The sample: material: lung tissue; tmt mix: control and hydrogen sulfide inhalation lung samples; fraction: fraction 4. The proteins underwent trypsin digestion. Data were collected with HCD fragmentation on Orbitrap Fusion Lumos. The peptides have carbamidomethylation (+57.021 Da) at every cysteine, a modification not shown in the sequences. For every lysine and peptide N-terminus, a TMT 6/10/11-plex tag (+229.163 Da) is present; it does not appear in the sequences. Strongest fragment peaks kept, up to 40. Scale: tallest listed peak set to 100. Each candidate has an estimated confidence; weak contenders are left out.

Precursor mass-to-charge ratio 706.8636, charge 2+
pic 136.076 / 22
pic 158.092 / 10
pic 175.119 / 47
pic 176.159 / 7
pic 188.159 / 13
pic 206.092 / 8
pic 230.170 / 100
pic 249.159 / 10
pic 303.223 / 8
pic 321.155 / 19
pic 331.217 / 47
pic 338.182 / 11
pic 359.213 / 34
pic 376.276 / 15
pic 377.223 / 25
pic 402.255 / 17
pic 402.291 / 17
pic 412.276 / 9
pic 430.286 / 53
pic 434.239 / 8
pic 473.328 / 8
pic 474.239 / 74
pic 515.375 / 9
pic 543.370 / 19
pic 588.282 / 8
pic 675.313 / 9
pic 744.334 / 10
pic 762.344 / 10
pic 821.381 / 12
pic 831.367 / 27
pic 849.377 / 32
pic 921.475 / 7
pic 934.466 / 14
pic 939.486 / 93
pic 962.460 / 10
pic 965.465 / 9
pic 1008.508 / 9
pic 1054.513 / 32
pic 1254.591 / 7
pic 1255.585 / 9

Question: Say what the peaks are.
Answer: y1 at 175.119 | y2 at 338.182 | y9 at 939.486 | y10 at 1054.513 | b1 at 359.213 | b2 at 474.239 | b4 at 588.282 | b5 at 675.313 | b6 at 762.344 | b7 at 849.377 | b8 at 962.460 | y1-17 at 158.092 | y2-17 at 321.155 | y3-17 at 434.239 | y9-18 at 921.475 | b6-18 at 744.334 | b7-18 at 831.367 | a1 at 331.217 | a7 at 821.381 | a8 at 934.466 | immonium Y at 136.076 | tag ion at 230.170

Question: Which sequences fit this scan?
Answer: EN[Deamidated]GGSSSILYR [near certain]

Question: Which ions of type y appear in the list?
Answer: y1, y2, y9 and y10.

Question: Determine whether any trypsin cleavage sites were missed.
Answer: Missed cleavages: none.

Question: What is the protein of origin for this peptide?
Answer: Beta-2-syntrophin (A0A8D1PL56), residues 500 to 510; number of other genes with the same peptide: 8.

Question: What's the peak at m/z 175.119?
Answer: The peak at m/z 175.119 is y1: the last residue (R), charge 1+.